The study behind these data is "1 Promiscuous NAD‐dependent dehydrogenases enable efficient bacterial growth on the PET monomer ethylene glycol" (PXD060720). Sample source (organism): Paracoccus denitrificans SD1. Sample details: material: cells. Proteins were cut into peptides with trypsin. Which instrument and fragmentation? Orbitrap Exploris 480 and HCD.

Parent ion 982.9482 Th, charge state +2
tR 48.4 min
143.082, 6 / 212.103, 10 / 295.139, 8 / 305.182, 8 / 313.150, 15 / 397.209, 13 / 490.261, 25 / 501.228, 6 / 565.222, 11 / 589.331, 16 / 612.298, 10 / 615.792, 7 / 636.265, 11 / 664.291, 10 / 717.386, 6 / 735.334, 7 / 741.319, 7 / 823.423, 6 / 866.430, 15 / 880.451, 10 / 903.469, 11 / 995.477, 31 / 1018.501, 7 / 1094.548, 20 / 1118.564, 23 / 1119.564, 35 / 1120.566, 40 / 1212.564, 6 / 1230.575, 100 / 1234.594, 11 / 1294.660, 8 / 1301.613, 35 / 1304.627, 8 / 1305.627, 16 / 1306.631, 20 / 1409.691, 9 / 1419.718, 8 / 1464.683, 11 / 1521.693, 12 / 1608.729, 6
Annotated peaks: y3 +TGK at 305.18; y5 +GQ at 490.26; y6 +V at 589.33; y7 +Q at 717.39; y8 +W at 903.47; y9 +D at 1018.50; y11 +PN[Deamidated] at 1230.58; y11++ at 615.79; y12 +A at 1301.61; y13 +Y at 1464.68; y14 +G at 1521.69; y15 +S at 1608.73; b2 +AA at 143.08; b6 at 501.23; b7 +Y at 664.29; b8 +A at 735.33; y11-H2O at 1212.56; int PN[Deamidated]DWQV at 741.32
First choice: AAVDSGYAPN[Deamidated]DWQVGQTGK
ID confidence: 0.98
PTMs: deamidation on N10
Monoisotopic mass: 1963.8912 Da
Mass error: -4.7 ppm
Share of listed intensity explained: 46%
Backbone bonds with an ion: 12 of 18
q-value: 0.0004
Precursor neutral mass: 1963.882 Da
Stretches of unproven order: V3-D4, P9-N10, G15-Q16, T17-K19